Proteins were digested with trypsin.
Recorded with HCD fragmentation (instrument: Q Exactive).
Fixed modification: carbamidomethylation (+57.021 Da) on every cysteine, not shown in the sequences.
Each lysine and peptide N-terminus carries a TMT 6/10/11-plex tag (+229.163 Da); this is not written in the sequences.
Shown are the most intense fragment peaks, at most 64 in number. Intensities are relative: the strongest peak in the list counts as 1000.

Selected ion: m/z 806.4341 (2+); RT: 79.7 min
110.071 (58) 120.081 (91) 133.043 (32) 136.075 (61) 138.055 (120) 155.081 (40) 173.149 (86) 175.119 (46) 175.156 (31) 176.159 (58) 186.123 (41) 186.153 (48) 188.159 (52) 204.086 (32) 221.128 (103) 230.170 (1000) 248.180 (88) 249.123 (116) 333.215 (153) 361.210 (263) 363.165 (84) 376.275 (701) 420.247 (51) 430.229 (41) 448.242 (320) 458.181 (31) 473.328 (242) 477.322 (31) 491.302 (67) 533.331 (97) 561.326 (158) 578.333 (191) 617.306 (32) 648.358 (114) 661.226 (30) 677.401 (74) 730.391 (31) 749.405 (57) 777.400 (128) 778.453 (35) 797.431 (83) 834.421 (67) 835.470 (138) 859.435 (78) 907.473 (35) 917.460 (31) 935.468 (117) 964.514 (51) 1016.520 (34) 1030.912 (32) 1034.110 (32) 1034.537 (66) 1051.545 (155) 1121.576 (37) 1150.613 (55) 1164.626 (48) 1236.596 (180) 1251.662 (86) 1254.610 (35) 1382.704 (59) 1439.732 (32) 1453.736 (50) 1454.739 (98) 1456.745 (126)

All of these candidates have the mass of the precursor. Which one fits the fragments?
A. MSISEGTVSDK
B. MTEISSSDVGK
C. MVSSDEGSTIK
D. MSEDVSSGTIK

Option: A; peptide: MSISEGTVSDK.

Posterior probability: 99%
Fragment assignments:
- 230.170: cleaved tag
- 333.215: a1
- 361.210: b1
- 376.275: y1
- 420.247: a2
- 430.229: b2-H2O
- 448.242: b2
- 491.302: y2
- 533.331: a3
- 561.326: b3
- 578.333: y3
- 648.358: b4
- 677.401: y4
- 749.405: a5
- 777.400: b5
- 778.453: y5
- 797.431: p-H2O++
- 834.421: b6
- 835.470: y6
- 907.473: a7
- 917.460: b7-H2O
- 935.468: b7
- 964.514: y7
- 1016.520: b8-H2O
- 1034.537: b8
- 1051.545: y8
- 1121.576: b9
- 1164.626: y9
- 1236.596: b10
- 1251.662: y10